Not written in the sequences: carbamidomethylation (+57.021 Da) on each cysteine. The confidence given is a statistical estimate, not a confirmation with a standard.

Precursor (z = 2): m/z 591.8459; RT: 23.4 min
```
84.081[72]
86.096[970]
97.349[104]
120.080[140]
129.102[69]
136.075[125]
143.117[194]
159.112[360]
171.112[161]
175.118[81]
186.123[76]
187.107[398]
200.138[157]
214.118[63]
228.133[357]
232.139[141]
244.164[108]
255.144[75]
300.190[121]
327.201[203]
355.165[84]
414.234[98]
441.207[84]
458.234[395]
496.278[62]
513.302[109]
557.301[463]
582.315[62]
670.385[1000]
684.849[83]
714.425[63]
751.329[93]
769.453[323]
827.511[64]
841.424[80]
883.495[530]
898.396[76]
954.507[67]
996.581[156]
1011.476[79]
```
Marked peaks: [(175.118, "y1 +R"), (232.139, "y2 +G"), (458.234, "y4 +PE"), (557.301, "y5 +V"), (670.385, "y6 +I"), (769.453, "y7 +V"), (883.495, "y8 +N"), (996.581, "y9 +I"), (187.107, "b2 +SV"), (300.190, "b3 +I"), (414.234, "b4 +N"), (513.302, "b5 +V"), (441.207, "y4-NH3"), (496.278, "b5-NH3"), (159.112, "a2"), (186.123, "internal NV-CO"), (200.138, "internal IN-CO"), (214.118, "internal NV"), (228.133, "internal IN"), (327.201, "internal VIN"), (86.096, "imm L/I")]
Possible sequences:
#1 SVINVIVPEGR (99%)
Chemical formula: C52H91N15O16
Intensity explained: 77%
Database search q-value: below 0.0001
Protein: Matrix remodeling-associated protein 8 (MXRA8, A0A8P0NKC9)
Measured neutral mass: 1181.677 Da

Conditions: The sample analysed here came from Canis lupus lupus. The study tests whether an injectable silk fibroin hydrogel containing magnetic nanohydroxyapatite and/or osteogenic growth peptide promotes osteogenic differentiation of canine periodontal ligament stem cells. Proteomics of cells cultured with the different hydrogel formulations was used to identify the signalling pathways involved. Recorded for this sample: material: periodontal ligament stem cells. Cleaved with trypsin. The mass spectrometer used for acquisition was Q Exactive.